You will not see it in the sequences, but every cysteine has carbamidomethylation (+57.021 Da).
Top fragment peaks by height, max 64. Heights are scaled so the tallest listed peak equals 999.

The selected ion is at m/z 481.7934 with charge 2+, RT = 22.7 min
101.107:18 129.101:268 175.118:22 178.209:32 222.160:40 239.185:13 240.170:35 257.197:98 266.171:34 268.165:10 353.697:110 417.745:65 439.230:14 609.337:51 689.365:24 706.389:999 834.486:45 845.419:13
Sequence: KKPGIYTR
ID confidence: 0.99
Other possibilities: none close
Formula: C44H75N13O11
Monoisotopic mass: 961.5709 Da
Precursor error: +1.4 ppm
Bond coverage: 5 of 7
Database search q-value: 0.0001
Precursor neutral mass: 961.572 Da
Residues the ladder does not order: G4-I5, Y6-T7
Fragment matches: 101.107 (a1) | 175.118 (y1) | 239.185 (b2-H2O) | 240.170 (b2-NH3) | 257.197 (b2) | 268.165 (PGI internal) | 353.697 (y6^2) | 417.745 (y7^2) | 439.230 (y3) | 609.337 (y5) | 689.365 (y6-NH3) | 706.389 (y6) | 834.486 (y7)

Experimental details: Species: Macaca mulatta. High Select depletion of abundant plasma proteins, detergent-cocktail extraction, precipitation and on-pellet trypsin digestion (SEPOD); nano-LC on 65 cm CSH C18 column, 180 min gradient, Orbitrap Fusion Lumos DDA, 240k MS1, HCD MS2 in Orbitrap. Recorded for this sample: material: depleted plasma; health: cortical injury of primary motor cortex; time: 14 days after injury (before second infusion). The enzyme used for digestion was trypsin. Data were collected with HCD fragmentation on Orbitrap Fusion Lumos.